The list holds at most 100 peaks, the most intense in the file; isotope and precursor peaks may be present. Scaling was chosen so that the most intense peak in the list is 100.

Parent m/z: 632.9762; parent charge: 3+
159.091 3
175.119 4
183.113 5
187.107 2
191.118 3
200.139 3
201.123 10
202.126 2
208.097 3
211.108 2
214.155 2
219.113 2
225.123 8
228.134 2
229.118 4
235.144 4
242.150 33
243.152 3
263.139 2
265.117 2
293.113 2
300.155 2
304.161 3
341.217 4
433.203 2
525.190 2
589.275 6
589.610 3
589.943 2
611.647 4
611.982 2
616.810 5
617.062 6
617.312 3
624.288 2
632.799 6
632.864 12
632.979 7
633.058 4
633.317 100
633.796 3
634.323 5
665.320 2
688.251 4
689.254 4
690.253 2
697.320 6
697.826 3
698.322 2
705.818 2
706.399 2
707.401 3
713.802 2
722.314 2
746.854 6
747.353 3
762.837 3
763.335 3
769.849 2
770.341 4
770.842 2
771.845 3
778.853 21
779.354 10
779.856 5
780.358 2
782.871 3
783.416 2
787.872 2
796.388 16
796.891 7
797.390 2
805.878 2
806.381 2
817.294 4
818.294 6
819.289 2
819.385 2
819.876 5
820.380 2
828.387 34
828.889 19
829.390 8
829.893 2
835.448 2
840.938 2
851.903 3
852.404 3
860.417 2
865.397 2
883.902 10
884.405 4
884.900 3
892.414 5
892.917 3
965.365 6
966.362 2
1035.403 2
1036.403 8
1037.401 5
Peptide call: IQVYEGERAM[Oxidation]TKDNNL (prob. 99%)
Theoretical neutral mass: 1895.9047 Da | Intensity explained: 47% | Bonds covered: 5 of 15 | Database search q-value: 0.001 | Neutral mass: 1895.907 Da | Residues the ladder does not order: E5-E7, R8-L16
Fragment annotation: 697.320 y12 2+, 778.853 y13 2+ +Y, 828.387 y14 2+ +V, 892.414 y15 2+ +Q, 242.150 b2 +IQ, 341.217 b3 +V, 819.385 b7, 228.134 y2-H2O, 229.118 y2-NH3, 624.288 y11-NH3 2+, 665.320 y12-CH4SO 2+, 746.854 y13-CH4SO 2+, 769.849 y13-H2O 2+, 770.341 y13-NH3 2+, 796.388 y14-CH4SO 2+, 819.876 y14-NH3 2+, 860.417 y15-CH4SO 2+, 883.902 y15-NH3 2+, 225.123 b2-NH3, 214.155 a2, 235.144 internal-VY-CO, 263.139 internal-VY, 265.117 internal-YE-CO, 293.113 internal-YE, 243.152 b2 M+1, 697.826 y12 2+ M+1, 698.322 y12 2+ M+2, 747.353 y13-CH4SO 2+ M+1, 770.842 y13-NH3 2+ M+1, 779.354 y13 2+ M+1, 779.856 y13 2+ M+2, 780.358 y13 2+ M+3, 796.891 y14-CH4SO 2+ M+1, 797.390 y14-CH4SO 2+ M+2, 820.380 y14-NH3 2+ M+1, 828.889 y14 2+ M+1, 829.390 y14 2+ M+2, 829.893 y14 2+ M+3, 884.405 y15-NH3 2+ M+1, 884.900 y15-NH3 2+ M+2, 892.917 y15 2+ M+1

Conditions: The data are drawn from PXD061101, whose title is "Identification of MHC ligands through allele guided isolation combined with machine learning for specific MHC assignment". Organism(s): Homo sapiens. No enzymatic digestion preceded the measurement of these peptides. Note that the data were acquired on Q Exactive with HCD fragmentation.